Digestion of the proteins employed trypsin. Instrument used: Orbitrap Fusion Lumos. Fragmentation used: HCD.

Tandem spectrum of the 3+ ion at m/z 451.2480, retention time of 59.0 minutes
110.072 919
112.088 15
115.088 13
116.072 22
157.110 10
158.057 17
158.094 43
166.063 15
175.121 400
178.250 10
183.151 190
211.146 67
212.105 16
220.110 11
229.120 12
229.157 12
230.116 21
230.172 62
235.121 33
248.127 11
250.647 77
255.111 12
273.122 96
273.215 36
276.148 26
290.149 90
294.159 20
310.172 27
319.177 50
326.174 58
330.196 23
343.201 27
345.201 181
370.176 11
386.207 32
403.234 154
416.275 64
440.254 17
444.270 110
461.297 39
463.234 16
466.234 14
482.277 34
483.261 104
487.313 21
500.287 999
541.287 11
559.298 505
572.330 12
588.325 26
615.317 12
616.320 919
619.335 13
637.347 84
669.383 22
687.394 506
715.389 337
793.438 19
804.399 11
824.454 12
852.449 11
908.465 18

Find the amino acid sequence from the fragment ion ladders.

Neutral mass 1350.722 Da (precursor m/z 451.2480, 3+).

y ladder, starting at 19.018 for water plus a proton, read from the C-terminus:
y1 175.121: +156.103 = R
y2 290.149: +115.028 = a mass that would fit D
y3 403.234: +113.085 = L/I
y4 500.287: +97.053 = P
y5 637.347: +137.060 = H
y? 793.438: +156.091 = a gap that could be R, or G + V
y? 908.465: +115.027 = D
End of the y ladder to MH+: 443.26 = a gap that could be D + V, after taking off the terminal +229.16

b series, N-terminal end first, starting from the mass of a proton (1.007):
b1 345.201: +344.194 = D with the terminal +229.16
b2 444.270: +99.069 = V
b3 559.298: +115.028 = D
b4 616.320: +57.022 = G
b5 715.389: +99.069 = V
b6 852.449: +137.060 = H

What the steps support is [TMT6plex]-DVDGVHPL[115.028 Da]R; they leave the rest open. Any L could be I.

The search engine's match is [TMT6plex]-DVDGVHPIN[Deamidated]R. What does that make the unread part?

115.028: N[Deamidated], 115.027 by calculation
Whole peptide: calculated 1350.709 Da, measured 1350.722.

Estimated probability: 0.99
Fragment matches:
- y1, 175.121
- y2, 290.149
- y3, 403.234
- y4, 500.287
- y4^2, 250.647
- y5, 637.347
- y5^2, 319.177
- y7, 793.438
- y8, 908.465
- b1, 345.201
- b2, 444.270
- b3, 559.298
- b4, 616.320
- b5, 715.389
- b6, 852.449
- y1-H2O, 157.110
- y1-NH3, 158.094
- y2-NH3, 273.122
- y3-NH3, 386.207
- y4-H2O, 482.277
- y4-NH3, 483.261
- b3-H2O, 541.287
- a2, 416.275
- a4, 588.325
- a5, 687.394
- a6, 824.454
- int(PI-CO), 183.151
- int(PI), 211.146
- int(IN[Deamidated]), 229.120
- int(HP), 235.121
- int(GVH), 294.159
- int(PIN[Deamidated]), 326.174
- int(HPIN[Deamidated]), 463.234
- H immonium, 110.072
- R-NH3 immonium, 112.088
- tag ion, 230.172